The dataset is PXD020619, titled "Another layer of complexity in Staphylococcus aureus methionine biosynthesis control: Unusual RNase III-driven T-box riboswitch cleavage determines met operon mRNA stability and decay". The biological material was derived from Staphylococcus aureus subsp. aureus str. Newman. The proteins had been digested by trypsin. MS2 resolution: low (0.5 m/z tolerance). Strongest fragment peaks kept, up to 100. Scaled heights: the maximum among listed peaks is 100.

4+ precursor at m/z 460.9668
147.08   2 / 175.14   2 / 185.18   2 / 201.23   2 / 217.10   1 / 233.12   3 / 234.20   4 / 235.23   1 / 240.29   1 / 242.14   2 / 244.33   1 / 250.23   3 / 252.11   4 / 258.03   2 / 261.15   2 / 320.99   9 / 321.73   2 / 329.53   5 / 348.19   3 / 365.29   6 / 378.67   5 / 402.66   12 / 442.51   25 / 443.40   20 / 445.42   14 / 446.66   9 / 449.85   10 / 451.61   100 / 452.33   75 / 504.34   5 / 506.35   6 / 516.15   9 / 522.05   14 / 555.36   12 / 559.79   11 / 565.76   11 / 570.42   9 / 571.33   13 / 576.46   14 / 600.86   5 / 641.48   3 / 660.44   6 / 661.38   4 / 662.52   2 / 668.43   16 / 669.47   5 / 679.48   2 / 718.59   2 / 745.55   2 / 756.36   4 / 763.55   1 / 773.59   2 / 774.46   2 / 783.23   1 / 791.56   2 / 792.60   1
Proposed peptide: NYKDHANELN(deam)HEVEK
Probability: 95%
Calculated mass: 1839.8388 Da
Matched intensity: 14%
Cleavages seen: 8 of 14
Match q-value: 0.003
Source protein: Uncharacterized protein SAV0968 (SAV0968, Q99VC2)
Position in protein: 101-115
Protein's organism: Staphylococcus aureus
Residues the ladder does not order: D4-A6, N7-L9, E12-E14
Assigned peaks: 504.34 (y4), 756.36 (y6), 378.67 (y6^2), 718.59 (y12^2), 522.05 (y13^3), 576.46 (y14^3), 365.29 (b6^2), 600.86 (b10^2), 565.76 (b14^3), 250.23 (a2)